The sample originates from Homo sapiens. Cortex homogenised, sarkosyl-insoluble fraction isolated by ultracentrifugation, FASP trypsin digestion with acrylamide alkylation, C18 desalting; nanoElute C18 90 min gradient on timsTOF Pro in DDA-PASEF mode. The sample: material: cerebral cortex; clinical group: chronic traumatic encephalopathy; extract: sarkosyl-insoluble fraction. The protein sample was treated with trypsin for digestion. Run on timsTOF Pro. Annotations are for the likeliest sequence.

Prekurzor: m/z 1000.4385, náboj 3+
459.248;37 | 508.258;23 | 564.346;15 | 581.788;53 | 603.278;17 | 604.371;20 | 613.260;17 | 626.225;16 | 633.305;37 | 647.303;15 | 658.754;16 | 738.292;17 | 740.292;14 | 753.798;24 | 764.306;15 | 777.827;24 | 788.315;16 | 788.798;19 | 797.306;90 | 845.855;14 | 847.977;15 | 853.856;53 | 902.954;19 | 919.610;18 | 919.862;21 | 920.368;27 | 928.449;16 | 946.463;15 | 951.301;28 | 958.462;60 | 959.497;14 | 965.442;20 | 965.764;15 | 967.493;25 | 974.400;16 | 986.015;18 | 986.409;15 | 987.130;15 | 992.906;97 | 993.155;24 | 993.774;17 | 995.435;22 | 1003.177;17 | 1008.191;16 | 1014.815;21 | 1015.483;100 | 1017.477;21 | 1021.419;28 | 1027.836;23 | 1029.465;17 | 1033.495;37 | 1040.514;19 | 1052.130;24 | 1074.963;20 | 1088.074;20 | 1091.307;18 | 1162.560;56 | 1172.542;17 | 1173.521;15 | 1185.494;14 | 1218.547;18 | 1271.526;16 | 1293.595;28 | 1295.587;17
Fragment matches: y5 = 459.248, y6 = 633.305, y9 = 958.462, y10 = 1015.483, y10 2+ = 508.258, y11 = 1162.560, y11 2+ = 581.788, y12 = 1293.595, y12 2+ = 647.303, b12 2+ = 658.754, b13 2+ = 740.292, b14 2+ = 797.306, b15 2+ = 853.856, b17 2+ = 992.906, b18 2+ = 1021.419, b14-H2O 2+ = 788.315, b14-NH3 2+ = 788.798
Suggested sequence: SLDQTDMHGDSEYNIMFGPDIC(+71.04)GPGTK
Match confidence: 90%
Modified residues: propionamide on C22
Theoretical neutral mass: 2998.2783 Da
Error: +5.1 ppm
Matched intensity: 46%
Cleavages seen: 9 of 26
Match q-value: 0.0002
Protein match: Calreticulin (CALR, P27797)
Location: 116-142
Protein's organism: Homo sapiens
Termini: one end was not made by the enzyme
Order taken from the database: S1-E12, P19-I21, G23-K27